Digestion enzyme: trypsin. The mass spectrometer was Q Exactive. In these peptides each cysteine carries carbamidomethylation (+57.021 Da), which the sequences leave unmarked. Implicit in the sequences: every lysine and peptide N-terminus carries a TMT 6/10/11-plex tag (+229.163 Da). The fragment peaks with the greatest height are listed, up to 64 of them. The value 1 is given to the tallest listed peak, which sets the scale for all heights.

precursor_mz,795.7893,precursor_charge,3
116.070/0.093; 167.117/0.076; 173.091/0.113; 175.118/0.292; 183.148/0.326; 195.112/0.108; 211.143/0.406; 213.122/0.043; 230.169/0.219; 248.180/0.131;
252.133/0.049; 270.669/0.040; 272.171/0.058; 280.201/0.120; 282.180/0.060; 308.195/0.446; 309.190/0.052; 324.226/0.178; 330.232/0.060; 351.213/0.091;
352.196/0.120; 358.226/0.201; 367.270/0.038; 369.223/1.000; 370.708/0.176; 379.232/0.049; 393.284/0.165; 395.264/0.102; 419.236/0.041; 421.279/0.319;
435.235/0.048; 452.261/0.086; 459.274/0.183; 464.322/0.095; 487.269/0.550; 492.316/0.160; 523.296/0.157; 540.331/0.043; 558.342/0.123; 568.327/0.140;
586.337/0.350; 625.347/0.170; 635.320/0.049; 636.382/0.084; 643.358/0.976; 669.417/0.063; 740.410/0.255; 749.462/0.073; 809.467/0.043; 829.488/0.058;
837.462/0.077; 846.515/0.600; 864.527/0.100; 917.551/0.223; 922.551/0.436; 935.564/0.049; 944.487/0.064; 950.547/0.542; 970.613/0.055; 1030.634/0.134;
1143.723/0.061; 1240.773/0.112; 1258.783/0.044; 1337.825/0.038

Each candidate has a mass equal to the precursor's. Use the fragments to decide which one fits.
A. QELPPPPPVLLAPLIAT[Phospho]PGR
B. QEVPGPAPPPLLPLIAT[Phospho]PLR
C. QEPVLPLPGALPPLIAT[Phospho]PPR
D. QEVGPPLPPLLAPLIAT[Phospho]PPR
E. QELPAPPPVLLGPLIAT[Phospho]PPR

D fits best. Matched fragment ions of the b and y series: 3 for A, 6 for B, 6 for C, 11 for D and 7 for E.

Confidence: near certain, 99%
Peak assignments:
mz,ion
167.117,internal PP-CO
175.118,y1
183.148,internal PL-CO
195.112,internal PP
211.143,internal PL
230.169,cleaved tag
252.133,internal GPP
272.171,y2
282.180,internal LAP
308.195,internal PPL
324.226,internal PLL
330.232,a1
351.213,y3-H2O
352.196,y3-NH3
358.226,b1
369.223,y3
395.264,internal PLLA
421.279,internal LPPL
452.261,y4-H3PO4
459.274,a2
487.269,b2
492.316,internal PPLLA
523.296,y5-H3PO4
558.342,a3
568.327,b3-H2O
586.337,b3
625.347,b4-H2O
636.382,y6-H3PO4
643.358,b4
669.417,y13-H3PO4++
740.410,b5
749.462,y7-H3PO4
809.467,a6
837.462,b6
846.515,y8-H3PO4
917.551,y9-H3PO4
922.551,a7
944.487,y8
950.547,b7
1030.634,y10-H3PO4
1143.723,y11-H3PO4
1240.773,y12-H3PO4
1337.825,y13-H3PO4